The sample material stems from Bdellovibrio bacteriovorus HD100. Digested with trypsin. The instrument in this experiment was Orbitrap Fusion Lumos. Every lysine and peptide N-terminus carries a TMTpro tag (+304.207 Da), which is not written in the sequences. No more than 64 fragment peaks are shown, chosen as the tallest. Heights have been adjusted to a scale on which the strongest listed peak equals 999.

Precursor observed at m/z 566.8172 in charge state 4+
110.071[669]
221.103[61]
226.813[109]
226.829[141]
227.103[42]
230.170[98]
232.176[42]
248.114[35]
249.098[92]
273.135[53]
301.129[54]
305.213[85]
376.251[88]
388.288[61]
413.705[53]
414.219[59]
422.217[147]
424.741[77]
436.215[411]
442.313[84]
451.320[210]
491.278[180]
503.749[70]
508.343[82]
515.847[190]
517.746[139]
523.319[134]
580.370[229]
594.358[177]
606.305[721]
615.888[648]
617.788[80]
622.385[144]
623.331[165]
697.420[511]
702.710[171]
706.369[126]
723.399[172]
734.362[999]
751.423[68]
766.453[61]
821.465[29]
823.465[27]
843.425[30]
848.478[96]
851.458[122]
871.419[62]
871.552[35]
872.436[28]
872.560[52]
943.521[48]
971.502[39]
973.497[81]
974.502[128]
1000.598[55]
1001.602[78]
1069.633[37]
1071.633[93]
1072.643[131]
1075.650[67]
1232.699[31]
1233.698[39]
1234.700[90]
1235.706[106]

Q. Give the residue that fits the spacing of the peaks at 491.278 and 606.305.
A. The peaks are 115.027 apart, matching aspartate (D) with residue mass 115.027.

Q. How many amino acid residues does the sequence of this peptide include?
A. Its length is 11 residues.

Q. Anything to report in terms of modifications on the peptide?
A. No, there is none to report.

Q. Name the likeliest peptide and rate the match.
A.
  ADDQHYAEFKK: 99%

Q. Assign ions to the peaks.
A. 110.071 (immonium H) | 273.135 (internal HY-CO) | 301.129 (internal HY) | 305.213 (cleaved tag) | 376.251 (b1) | 436.215 (b5^2+) | 442.313 (y2^2+) | 451.320 (y1) | 491.278 (b2) | 515.847 (y3^2+) | 517.746 (b6^2+) | 580.370 (y4^2+) | 606.305 (b3) | 615.888 (y5^2+) | 617.788 (b8^2+) | 697.420 (y6^2+) | 706.369 (a4) | 734.362 (b4) | 821.465 (y8-NH3^2+) | 843.425 (a5) | 871.419 (b5)
Probable co-eluting peptide: FAAEQPENGK, charge 3, m/z 566.98; its peaks: 508.343 (y2) | 523.319 (b2) | 594.358 (b3) | 622.385 (y3) | 723.399 (b4) | 751.423 (y4) | 848.478 (y5) | 851.458 (b5)